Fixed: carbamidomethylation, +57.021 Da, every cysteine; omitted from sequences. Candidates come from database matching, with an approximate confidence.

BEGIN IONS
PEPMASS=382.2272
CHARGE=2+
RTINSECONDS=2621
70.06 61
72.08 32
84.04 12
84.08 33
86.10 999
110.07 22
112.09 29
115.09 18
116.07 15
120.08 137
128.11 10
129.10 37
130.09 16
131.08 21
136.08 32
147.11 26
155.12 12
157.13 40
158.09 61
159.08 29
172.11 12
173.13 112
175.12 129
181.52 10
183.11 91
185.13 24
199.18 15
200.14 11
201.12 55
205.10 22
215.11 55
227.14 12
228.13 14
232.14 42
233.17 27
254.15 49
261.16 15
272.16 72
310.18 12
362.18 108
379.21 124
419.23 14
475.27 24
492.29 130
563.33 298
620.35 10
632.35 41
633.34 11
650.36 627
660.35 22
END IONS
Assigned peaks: 175.12 is y1, 232.14 is y2, 379.21 is y3, 492.29 is y4, 563.33 is y5, 650.36 is y6, 201.12 is b2, 272.16 is b3, 158.09 is y1-NH3, 215.11 is y2-NH3, 362.18 is y3-NH3, 475.27 is y4-NH3, 632.35 is y6-H2O, 633.34 is y6-NH3, 183.11 is b2-H2O, 254.15 is b3-H2O, 173.13 is a2, 131.08 is internal-SA-CO, 157.13 is internal-AL-CO, 159.08 is internal-SA, 185.13 is internal-AL, 205.10 is internal-FG, 233.17 is internal-LF-CO, 261.16 is internal-LF, 86.10 is imm(L/I), 112.09 is imm(R-NH3), 120.08 is imm(F)
Match: ISALFGR
Posterior probability: 0.99
PTMs: none
Elemental formula: C35H58N10O9
Theoretical neutral mass: 762.4388 Da
Mass error: +1.3 ppm
Matched intensity: 88%
Backbone bonds with an ion: 6 of 6
Organism: Toxoplasma gondii
Observed mass: 762.440 Da

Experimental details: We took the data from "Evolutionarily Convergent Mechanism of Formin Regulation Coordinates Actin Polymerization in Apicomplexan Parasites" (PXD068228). The material is from Toxoplasma gondii ME49. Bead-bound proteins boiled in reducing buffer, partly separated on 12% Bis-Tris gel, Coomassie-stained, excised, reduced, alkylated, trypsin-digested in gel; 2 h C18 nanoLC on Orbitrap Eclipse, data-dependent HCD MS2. Experimental condition: strain: ME49; extract: in-gel tryptic digest. Proteolytic enzyme: trypsin. Acquisition instrument: Orbitrap Eclipse.